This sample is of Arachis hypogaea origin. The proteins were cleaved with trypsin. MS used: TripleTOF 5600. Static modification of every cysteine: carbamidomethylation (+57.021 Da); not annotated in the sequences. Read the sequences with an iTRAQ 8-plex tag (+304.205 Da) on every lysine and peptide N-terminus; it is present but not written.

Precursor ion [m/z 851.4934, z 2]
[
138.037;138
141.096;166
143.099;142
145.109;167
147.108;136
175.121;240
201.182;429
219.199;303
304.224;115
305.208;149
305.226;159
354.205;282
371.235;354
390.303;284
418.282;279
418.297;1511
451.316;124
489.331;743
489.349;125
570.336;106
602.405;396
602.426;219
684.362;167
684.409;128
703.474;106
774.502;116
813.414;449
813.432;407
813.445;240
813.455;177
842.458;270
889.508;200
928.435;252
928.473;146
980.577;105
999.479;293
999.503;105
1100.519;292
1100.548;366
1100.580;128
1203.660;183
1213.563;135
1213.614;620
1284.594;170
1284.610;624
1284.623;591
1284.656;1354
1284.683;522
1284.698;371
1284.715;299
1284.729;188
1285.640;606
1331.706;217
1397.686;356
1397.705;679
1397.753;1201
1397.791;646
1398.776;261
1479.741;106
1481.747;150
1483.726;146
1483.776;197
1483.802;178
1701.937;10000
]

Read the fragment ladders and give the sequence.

Precursor (2+) at m/z 851.4934: neutral mass 1700.972 Da.

Here is the y series, read from the C-terminus and starting from water plus a proton (19.018):
y1 175.121: +156.103 = R
y3 371.235: +196.114 = a gap that could be P + V
y5 570.336: +199.101 = a gap that could be A + Q
y7 813.414: +243.078 = a gap that could be D + Q, or E + N
y8 928.435: +115.021 = D
y9 999.479: +71.044 = A
y10 1100.519: +101.040 = T
y11 1213.614: +113.095 = L/I
y12 1284.656: +71.042 = A
End of the y ladder to MH+: 417.32 = L/I with the terminal +304.21

b ions read from the N-terminal end; the starting point is a proton (1.007):
b1 418.297: +417.290 = L/I with the terminal +304.21
b2 489.331: +71.034 = A
b3 602.426: +113.095 = L/I
b4 703.474: +101.048 = T
b5 774.502: +71.028 = A
b 1203.660: +429.158 = a stretch that the mass alone does not identify
b 1331.706: +128.046 = Q
Subtracting water and the last b ion from MH+: 352.26 = a stretch that the mass alone does not identify

b 1203.660 plus y 570.336 differs from the neutral mass plus two protons by 71.01 = A

Sequence with mass gaps: LALTAD[243.078]AQ[196.114]R. Each L may be isoleucine.

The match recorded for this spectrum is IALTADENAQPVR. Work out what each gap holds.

243.078 = EN (calculated 243.086)
196.114 = PV (calculated 196.121)
The whole peptide comes to 1700.936 Da, against 1700.972 measured.

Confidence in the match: very high
Identified fragments:
m/z 175.121: y(1)
m/z 371.235: y(3)
m/z 390.303: a(1)
m/z 418.297: b(1)
m/z 489.331: b(2)
m/z 570.336: y(5)
m/z 602.426: b(3)
m/z 703.474: b(4)
m/z 774.502: b(5)
m/z 813.414: y(7)
m/z 842.458: parent-H2O^2
m/z 928.435: y(8)
m/z 999.479: y(9)
m/z 1100.519: y(10)
m/z 1203.660: b(9)
m/z 1213.614: y(11)
m/z 1284.656: y(12)
m/z 1331.706: b(10)
m/z 1701.937: parent